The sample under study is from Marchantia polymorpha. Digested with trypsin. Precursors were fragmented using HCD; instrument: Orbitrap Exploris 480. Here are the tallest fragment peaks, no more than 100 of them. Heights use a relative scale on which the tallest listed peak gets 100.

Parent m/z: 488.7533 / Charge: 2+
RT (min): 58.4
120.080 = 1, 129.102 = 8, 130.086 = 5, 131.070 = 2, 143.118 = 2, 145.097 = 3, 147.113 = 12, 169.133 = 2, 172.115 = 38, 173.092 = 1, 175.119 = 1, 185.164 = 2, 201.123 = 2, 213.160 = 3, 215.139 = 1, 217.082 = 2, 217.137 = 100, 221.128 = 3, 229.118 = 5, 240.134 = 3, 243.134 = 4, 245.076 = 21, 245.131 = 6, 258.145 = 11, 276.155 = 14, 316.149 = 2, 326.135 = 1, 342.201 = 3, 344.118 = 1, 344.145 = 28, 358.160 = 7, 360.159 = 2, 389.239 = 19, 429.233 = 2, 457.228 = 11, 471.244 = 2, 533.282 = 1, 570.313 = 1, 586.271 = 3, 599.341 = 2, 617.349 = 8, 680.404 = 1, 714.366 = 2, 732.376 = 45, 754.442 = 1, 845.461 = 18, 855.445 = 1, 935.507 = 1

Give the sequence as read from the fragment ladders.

At charge 2+, a precursor m/z of 488.7533 gives a neutral mass of 975.492 Da.

The y ions, taken from the C-terminus, build up from water plus a proton (19.018):
y1 147.113: +128.095 = K
y2 276.155: +129.042 = E
y3 389.239: +113.084 = L/I
y5 617.349: +228.110 = maybe D + L/I, or E + V, or M + P; order not shown
y6 732.376: +115.027 = D
y7 845.461: +113.085 = L/I
Difference between MH+ and the last y ion: 131.04 = M

With a proton (1.007) as the starting point, the b ladder from the N-terminus reads:
b2 245.131: +244.124 = maybe F + P, or L/I + M; order not shown
b3 360.159: +115.028 = D

The steps fix MLD[228.110 Da]LEK, where a mass stands for residues that they leave open. L = Leu or Ile.

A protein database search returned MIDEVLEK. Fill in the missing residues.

- EV: calculated 228.111, observed 228.110
The peptide's calculated mass is 975.495 Da.

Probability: 99%
Fragment matches:
| m/z | ion |
|---|---|
| 129.102 | y1-H2O |
| 130.086 | y1-NH3 |
| 147.113 | y1 |
| 185.164 | int. VL-CO |
| 201.123 | int. ID-CO |
| 213.160 | int. VL |
| 215.139 | int. LE-CO |
| 217.082 | int. DE-CO |
| 217.137 | a2 |
| 229.118 | int. ID |
| 243.134 | int. LE |
| 245.076 | int. DE |
| 245.131 | b2 |
| 258.145 | y2-H2O |
| 276.155 | y2 |
| 326.135 | int. DEV-H2O |
| 342.201 | int. EVL |
| 344.145 | int. DEV |
| 358.160 | int. IDE |
| 360.159 | b3 |
| 389.239 | y3 |
| 457.228 | int. IDEV |
| 471.244 | int. EVLE |
| 599.341 | y5-H2O |
| 617.349 | y5 |
| 714.366 | y6-H2O |
| 732.376 | y6 |
| 845.461 | y7 |